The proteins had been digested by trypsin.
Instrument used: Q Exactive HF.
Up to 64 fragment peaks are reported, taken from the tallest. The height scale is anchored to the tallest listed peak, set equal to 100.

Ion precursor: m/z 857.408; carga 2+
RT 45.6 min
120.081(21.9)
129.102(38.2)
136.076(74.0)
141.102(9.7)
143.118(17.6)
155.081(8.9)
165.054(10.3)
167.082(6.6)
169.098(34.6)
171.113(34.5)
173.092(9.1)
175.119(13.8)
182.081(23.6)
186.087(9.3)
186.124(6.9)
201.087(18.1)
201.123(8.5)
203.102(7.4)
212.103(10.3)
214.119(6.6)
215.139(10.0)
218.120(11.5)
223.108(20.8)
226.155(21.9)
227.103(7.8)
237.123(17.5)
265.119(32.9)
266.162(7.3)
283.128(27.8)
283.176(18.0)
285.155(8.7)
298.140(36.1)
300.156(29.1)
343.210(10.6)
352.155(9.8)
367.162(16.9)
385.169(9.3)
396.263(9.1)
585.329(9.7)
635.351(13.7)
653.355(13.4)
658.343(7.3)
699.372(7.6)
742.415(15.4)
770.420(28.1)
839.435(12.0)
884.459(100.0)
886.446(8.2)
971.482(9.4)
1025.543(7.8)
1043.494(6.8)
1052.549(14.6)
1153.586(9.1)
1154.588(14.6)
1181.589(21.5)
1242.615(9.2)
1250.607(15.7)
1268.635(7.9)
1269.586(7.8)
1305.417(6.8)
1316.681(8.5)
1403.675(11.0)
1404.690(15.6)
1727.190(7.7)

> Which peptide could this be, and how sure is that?
SVRIENANPAESYTY, near certain, 99%

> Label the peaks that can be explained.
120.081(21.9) unassigned
129.102(38.2) unassigned
136.076(74.0) immonium Y
141.102(9.7) unassigned
143.118(17.6) unassigned
155.081(8.9) unassigned
165.054(10.3) unassigned
167.082(6.6) unassigned
169.098(34.6) b2-H2O
171.113(34.5) unassigned
173.092(9.1) unassigned
175.119(13.8) unassigned
182.081(23.6) y1
186.087(9.3) unassigned
186.124(6.9) unassigned
201.087(18.1) unassigned
201.123(8.5) unassigned
203.102(7.4) unassigned
212.103(10.3) unassigned
214.119(6.6) unassigned
215.139(10.0) unassigned
218.120(11.5) unassigned
223.108(20.8) unassigned
226.155(21.9) unassigned
227.103(7.8) unassigned
237.123(17.5) unassigned
265.119(32.9) y2-H2O
266.162(7.3) unassigned
283.128(27.8) y2
283.176(18.0) unassigned
285.155(8.7) unassigned
298.140(36.1) int. PAE
300.156(29.1) unassigned
343.210(10.6) b3
352.155(9.8) unassigned
367.162(16.9) unassigned
385.169(9.3) int. PAES
396.263(9.1) unassigned
585.329(9.7) b5
635.351(13.7) unassigned
653.355(13.4) unassigned
658.343(7.3) unassigned
699.372(7.6) b6
742.415(15.4) unassigned
770.420(28.1) b7
839.435(12.0) unassigned
884.459(100.0) b8
886.446(8.2) unassigned
971.482(9.4) unassigned
1025.543(7.8) unassigned
1043.494(6.8) unassigned
1052.549(14.6) b10
1153.586(9.1) unassigned
1154.588(14.6) unassigned
1181.589(21.5) b11
1242.615(9.2) unassigned
1250.607(15.7) b12-H2O
1268.635(7.9) b12
1269.586(7.8) unassigned
1305.417(6.8) unassigned
1316.681(8.5) unassigned
1403.675(11.0) unassigned
1404.690(15.6) unassigned
1727.190(7.7) unassigned